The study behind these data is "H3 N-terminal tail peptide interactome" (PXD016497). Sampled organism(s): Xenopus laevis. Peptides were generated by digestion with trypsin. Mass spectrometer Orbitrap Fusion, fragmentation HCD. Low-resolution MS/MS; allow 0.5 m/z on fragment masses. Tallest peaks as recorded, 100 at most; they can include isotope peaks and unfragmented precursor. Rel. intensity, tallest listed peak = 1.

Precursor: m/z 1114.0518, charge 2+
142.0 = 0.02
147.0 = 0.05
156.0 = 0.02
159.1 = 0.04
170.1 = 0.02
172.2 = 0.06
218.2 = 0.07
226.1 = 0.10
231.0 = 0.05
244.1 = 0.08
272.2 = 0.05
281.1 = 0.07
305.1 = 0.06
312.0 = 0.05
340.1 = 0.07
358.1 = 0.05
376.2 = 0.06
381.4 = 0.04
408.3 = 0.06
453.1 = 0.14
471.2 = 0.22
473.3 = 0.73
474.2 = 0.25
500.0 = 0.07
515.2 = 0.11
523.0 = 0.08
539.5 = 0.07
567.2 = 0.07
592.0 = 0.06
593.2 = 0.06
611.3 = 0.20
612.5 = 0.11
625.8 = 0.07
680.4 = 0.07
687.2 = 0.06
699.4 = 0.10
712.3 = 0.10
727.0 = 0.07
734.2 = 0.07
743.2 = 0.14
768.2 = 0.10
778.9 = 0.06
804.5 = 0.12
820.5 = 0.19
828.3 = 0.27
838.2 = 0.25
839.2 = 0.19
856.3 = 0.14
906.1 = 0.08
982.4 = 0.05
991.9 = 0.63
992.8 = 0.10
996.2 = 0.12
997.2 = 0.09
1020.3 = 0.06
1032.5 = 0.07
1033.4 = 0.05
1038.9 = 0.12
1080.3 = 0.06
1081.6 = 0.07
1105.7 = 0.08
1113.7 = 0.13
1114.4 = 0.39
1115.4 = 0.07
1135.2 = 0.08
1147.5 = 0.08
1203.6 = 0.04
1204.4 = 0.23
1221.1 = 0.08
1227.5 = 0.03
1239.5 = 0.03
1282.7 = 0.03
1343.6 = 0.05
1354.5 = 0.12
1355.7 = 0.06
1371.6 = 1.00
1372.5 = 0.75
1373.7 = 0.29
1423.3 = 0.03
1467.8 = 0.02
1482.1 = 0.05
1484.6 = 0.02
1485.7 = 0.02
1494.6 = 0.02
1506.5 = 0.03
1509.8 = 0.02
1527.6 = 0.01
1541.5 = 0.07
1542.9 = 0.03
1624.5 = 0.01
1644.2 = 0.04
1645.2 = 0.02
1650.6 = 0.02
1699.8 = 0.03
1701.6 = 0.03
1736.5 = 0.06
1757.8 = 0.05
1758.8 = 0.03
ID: TGSPGAGGTGIPAGNSTGNSLPASAK (prob. 99%)
Error: +0.6 ppm | Explained intensity: 48% | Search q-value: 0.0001 | Neutral mass: 2226.089 Da
Annotation: 1371.6: y15+, 1372.5: y15+ 13C, 473.3: y5+, 991.9: y23++, 828.3: a11+, 838.2: b11-H2O+, 474.2: y5+ 13C, 471.2: b6+, 743.2: b10+, 453.1: b6-H2O+, 856.3: b11+, 1354.5: y15-NH3+, 1032.5: y11+, 567.2: b8-H2O+, 376.2: y4+, 305.1: y3+, 1355.7: y15-NH3+ 13C, 1033.4: y11+ 13C, 147.0: y1+, 358.1: y4-H2O+, 1203.6: y13+, 1699.8: y19+, 1484.6: y16+, 1485.7: y16+ 13C